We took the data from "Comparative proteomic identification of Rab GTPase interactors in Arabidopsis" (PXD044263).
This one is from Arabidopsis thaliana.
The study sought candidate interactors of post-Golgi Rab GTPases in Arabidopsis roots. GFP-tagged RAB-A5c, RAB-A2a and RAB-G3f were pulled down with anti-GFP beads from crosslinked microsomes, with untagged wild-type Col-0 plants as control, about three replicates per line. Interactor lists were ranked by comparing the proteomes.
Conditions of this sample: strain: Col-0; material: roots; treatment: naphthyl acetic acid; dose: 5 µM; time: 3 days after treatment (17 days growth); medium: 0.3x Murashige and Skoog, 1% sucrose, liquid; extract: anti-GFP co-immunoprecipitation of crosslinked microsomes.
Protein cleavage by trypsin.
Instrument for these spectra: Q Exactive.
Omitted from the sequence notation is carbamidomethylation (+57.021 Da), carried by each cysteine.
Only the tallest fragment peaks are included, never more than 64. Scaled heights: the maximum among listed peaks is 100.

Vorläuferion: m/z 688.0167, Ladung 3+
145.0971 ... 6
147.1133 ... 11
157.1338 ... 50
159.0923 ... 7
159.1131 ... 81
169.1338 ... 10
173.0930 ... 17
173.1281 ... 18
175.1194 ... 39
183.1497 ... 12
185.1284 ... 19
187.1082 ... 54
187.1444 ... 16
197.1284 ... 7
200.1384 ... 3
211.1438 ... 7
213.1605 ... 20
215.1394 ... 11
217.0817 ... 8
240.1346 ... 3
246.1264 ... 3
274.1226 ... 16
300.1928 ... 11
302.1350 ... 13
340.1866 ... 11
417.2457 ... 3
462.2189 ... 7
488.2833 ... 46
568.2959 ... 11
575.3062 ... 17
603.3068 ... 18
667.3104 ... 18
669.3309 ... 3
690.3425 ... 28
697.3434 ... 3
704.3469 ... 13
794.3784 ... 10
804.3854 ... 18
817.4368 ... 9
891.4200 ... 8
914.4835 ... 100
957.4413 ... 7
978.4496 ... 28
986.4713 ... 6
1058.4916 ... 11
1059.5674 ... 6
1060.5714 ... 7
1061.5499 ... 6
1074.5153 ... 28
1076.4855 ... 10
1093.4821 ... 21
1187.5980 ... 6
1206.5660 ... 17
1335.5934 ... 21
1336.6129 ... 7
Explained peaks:
y1+	175.1194
y3+	417.2457
y4+	488.2833
y5+	603.3068
y6+	690.3425
y7+	804.3854
y8+	891.4200
y9+	978.4496
y10+	1093.4821
y11+	1206.5660
y12+	1335.5934
b2+	185.1284
a2+	157.1338
int. TAE	302.1350
What it could be:
- ALTAELKELDSSNSDAIER - secure, 99%
Modifications: none | Molecular formula: C85H144N24O35 | Matched intensity: 35% | Backbone bonds with an ion: 12 of 18 | Observed mass: 2061.028 Da